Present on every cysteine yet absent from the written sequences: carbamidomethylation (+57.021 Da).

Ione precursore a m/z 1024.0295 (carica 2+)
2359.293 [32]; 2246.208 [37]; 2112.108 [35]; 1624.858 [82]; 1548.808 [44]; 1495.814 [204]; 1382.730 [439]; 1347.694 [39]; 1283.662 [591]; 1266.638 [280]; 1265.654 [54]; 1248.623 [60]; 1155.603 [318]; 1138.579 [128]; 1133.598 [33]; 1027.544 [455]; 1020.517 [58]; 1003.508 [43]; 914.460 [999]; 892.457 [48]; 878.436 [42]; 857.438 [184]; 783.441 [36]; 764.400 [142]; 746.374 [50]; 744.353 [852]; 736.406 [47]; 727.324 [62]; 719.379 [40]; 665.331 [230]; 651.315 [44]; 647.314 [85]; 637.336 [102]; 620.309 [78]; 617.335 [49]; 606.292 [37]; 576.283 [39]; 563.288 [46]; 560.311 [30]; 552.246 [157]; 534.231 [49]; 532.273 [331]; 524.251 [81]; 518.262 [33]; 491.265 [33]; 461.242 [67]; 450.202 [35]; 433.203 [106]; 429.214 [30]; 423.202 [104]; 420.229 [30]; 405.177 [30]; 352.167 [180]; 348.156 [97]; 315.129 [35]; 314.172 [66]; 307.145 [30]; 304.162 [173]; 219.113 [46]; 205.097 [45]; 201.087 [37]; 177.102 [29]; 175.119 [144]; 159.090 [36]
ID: GFFAELVQQIGLPDVEER, 0.99
PTMs: none
Calculated mass: 2046.0422 Da
Precursor error: +1.1 ppm
Intensity explained: 87%
Backbone bonds with an ion: 15 of 17
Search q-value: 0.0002
Observed mass: 2046.044 Da
Stretches of unproven order: G1-F2, P13-D14
Ion assignments:
  175.119 y1 +R
  304.162 y2 +E
  433.203 y3 +E
  532.273 y4 +V
  744.353 y6 +PD
  857.438 y7 +L
  914.460 y8 +G
  1027.544 y9 +I
  1155.603 y10 +Q
  1283.662 y11 +Q
  1382.730 y12 +V
  1495.814 y13 +L
  1624.858 y14 +E
  205.097 b2 +GF
  352.167 b3 +F
  423.202 b4 +A
  552.246 b5 +E
  665.331 b6 +L
  764.400 b7 +V
  892.457 b8 +Q
  1020.517 b9 +Q
  1133.598 b10 +I
  727.324 y6-NH3
  1138.579 y10-NH3
  1265.654 y11-H2O
  1266.638 y11-NH3
  534.231 b5-H2O
  647.314 b6-H2O
  177.102 a2
  524.251 a5
  637.336 a6
  736.406 a7
  201.087 internal AE
  219.113 internal FA
  314.172 internal AEL
  348.156 internal FAE
  461.242 internal FAEL

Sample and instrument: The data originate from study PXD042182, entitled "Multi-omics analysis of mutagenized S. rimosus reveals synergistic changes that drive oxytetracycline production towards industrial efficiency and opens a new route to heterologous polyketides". The origin of the sample is Streptomyces rimosus subsp. rimosus. Sample conditions: material: cells. Digestion: trypsin. Spectra were acquired on Q Exactive HF. Where isotope peaks gave a fragment's charge, it was converted to its singly charged m/z.